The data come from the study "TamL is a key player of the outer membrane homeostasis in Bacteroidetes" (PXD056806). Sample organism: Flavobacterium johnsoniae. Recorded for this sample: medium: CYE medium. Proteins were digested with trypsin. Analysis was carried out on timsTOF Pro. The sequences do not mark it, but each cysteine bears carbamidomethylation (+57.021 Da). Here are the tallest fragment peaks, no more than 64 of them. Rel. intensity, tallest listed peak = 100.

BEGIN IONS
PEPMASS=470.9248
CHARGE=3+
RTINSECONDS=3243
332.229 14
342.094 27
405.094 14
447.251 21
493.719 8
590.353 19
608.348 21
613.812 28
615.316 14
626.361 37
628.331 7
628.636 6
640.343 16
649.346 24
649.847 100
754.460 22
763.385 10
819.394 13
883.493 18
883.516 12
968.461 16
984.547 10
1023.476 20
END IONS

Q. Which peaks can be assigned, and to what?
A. 332.229 = y3, 613.812 = y10++, 626.361 = y5, 640.343 = y11-H2O++, 649.346 = y11++, 754.460 = y6, 883.493 = y7

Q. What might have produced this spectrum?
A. {"IADEVEKFFGKK": 0.99}

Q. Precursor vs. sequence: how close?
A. The deviation from the calculated m/z of 470.9258 is -2.0 ppm.

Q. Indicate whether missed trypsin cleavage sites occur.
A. 2, C-terminal to K7 and K11.

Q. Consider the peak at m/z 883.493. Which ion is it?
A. It is y7 at m/z 883.493: the last 7 residues (EKFFGKK), charge 1+.

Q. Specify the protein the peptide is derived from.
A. Chaperone protein DnaK (dnaK, A5FGL1), residues 343 to 354.